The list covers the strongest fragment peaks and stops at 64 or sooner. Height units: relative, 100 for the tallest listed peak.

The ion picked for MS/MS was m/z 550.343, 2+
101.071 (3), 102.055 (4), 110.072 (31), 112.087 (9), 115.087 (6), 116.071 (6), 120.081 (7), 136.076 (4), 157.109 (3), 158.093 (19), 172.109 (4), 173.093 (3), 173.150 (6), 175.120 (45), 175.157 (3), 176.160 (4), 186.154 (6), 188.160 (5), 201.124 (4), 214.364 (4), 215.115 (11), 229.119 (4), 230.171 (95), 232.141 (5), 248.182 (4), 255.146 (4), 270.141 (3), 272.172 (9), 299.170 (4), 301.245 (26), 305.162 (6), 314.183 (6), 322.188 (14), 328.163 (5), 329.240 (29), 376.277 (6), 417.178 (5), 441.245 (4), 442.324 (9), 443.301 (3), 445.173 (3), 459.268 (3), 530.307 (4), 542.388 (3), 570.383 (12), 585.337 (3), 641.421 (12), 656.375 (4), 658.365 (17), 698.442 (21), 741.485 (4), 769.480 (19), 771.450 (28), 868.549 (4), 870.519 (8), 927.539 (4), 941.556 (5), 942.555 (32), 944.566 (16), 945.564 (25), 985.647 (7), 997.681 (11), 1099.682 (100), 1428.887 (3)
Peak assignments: 112.087 -> imm. R-NH3, 157.109 -> y1-H2O+, 158.093 -> y1-NH3+, 175.120 -> y1+, 215.115 -> y2-NH3+, 230.171 -> whole tag, 232.141 -> y2+, 299.170 -> int. AGAV, 301.245 -> a1+, 314.183 -> y3-NH3+, 329.240 -> b1+, 442.324 -> b2+, 459.268 -> y5+, 530.307 -> y6+, 542.388 -> a4+, 570.383 -> b4+, 641.421 -> b5+, 658.365 -> y8+, 698.442 -> b6+, 741.485 -> a7+, 769.480 -> b7+, 771.450 -> y9+, 868.549 -> b8+, 1099.682 -> precursor+
Sequence: (tmt)-VLGAAGAVGR
How sure: almost certain
Close rivals: none
PTMs: a TMT 6/10/11-plex tag on the N-terminus; Calculated monoisotopic mass: 1098.6712 Da; Cleavages seen: 8 of 9; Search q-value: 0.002; Protein match: Proline-rich protein 36 (PRR36, Q9H6K5); Protein's organism: Homo sapiens; Precursor neutral mass: 1098.671 Da; Order taken from the database: G3-A4

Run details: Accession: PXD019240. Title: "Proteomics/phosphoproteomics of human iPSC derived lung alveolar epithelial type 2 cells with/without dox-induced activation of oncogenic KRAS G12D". This one is from Homo sapiens. Enzyme: trypsin. The spectra were recorded on Q Exactive HF-X. Where isotope peaks gave a fragment's charge, it was converted to its singly charged m/z.